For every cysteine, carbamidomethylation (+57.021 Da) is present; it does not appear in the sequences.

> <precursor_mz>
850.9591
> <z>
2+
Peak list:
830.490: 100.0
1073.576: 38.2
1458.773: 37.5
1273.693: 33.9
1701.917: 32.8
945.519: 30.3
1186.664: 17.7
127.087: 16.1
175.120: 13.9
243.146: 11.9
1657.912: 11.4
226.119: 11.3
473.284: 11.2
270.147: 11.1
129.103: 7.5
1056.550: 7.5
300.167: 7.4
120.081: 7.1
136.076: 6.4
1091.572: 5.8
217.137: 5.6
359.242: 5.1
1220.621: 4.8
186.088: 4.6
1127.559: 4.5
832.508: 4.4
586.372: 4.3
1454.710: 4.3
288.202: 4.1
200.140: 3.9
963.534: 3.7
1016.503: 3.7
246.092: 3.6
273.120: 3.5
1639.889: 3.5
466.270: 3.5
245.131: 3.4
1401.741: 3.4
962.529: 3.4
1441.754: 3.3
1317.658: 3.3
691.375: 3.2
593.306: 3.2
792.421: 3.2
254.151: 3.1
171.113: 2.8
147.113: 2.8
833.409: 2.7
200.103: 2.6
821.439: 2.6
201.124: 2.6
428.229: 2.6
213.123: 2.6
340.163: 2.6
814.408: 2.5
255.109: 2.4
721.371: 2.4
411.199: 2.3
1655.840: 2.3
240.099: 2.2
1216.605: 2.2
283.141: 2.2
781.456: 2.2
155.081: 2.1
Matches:
  AK[Carbamyl]GQSLQDPFLNALR: 0.90
Elemental formula: C74H121N23O23 | Calculated monoisotopic mass: 1699.9006 Da | Error: +1.8 ppm | Observed mass: 1699.904 Da
Annotation: 120.081 [imm(F)], 175.120 [y1], 186.088 [internal-GQ], 201.124 [internal-SL], 226.119 [b2-NH3], 243.146 [b2], 245.131 [internal-PF], 255.109 [internal-GQS-H2O], 273.120 [internal-GQS], 283.141 [b3-NH3], 288.202 [y2], 300.167 [b3], 359.242 [y3], 411.199 [b4-NH3], 428.229 [b4], 473.284 [y4], 586.372 [y5], 721.371 [y13-NH3 2+], 830.490 [y7], 945.519 [y8], 1056.550 [y9-NH3], 1073.576 [y9], 1186.664 [y10], 1273.693 [y11], 1401.741 [y12], 1441.754 [y13-NH3], 1458.773 [y13]

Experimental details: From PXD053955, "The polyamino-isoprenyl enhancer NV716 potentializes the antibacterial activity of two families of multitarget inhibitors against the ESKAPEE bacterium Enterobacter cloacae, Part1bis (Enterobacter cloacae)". The sample was obtained from Enterobacter cloacae. Experimental condition: strain: ATCC 23355; material: cell lysate; extract: streptavidin enrichment of click-labelled proteins. Digested with trypsin. Which instrument? Q Exactive Plus. Processing: isotope clusters collapsed and converted to charge 1; other peaks left as measured.